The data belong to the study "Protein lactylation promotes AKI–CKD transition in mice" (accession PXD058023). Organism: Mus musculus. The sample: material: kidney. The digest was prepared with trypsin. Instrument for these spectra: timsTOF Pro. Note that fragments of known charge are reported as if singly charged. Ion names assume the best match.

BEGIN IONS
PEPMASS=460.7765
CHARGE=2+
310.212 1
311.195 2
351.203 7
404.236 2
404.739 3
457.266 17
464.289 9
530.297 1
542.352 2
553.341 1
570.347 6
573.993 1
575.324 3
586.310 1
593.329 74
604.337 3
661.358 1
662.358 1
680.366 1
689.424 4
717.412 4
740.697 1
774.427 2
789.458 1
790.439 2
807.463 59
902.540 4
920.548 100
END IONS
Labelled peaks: 351.203 = y3 +FGK, 464.289 = y4 +L, 593.329 = y5 +E, 807.463 = y6 +K[hydroxyisobutyryl], 404.236 = y6(2+), 457.266 = b3 +LK[hydroxyisobutyryl]E, 570.347 = b4 +L, 717.412 = b5 +F, 575.324 = y5-18, 789.458 = y6-18, 790.439 = y6-17, 310.212 = b2-18, 311.195 = b2-17, 542.352 = a4, 689.424 = a5, 920.548 = prec, 604.337 = K[hydroxyisobutyryl]ELF internal
Leading candidate: LK[hydroxyisobutyryl]ELFGK, probable
Mods: hydroxyisobutyrylation on K2
Molecular formula: C44H73N9O12
Calculated mass: 919.5379 Da
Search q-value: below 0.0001